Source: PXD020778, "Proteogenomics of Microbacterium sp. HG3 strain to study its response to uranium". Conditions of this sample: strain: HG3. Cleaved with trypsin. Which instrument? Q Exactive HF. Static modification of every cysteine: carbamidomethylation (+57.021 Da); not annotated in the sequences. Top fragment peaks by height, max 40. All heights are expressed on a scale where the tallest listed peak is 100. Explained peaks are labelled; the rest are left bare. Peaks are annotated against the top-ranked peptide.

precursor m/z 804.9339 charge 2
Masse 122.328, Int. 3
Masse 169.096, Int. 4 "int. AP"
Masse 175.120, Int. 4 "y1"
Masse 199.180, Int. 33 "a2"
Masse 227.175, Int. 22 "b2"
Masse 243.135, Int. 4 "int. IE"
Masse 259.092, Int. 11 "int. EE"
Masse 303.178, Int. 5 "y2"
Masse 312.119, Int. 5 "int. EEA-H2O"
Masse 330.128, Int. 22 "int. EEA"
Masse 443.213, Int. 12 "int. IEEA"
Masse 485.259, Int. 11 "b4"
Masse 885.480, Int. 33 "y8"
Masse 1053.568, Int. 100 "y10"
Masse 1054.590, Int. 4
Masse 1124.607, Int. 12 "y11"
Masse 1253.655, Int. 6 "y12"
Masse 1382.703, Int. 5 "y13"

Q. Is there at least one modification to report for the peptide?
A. No reportable modification.

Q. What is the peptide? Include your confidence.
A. LIEEAPAPGLSVEQR
ID confidence: secure

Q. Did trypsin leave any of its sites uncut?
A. No missed cleavages.

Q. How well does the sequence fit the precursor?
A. We calculate m/z 804.9332, so the error is +0.8 ppm.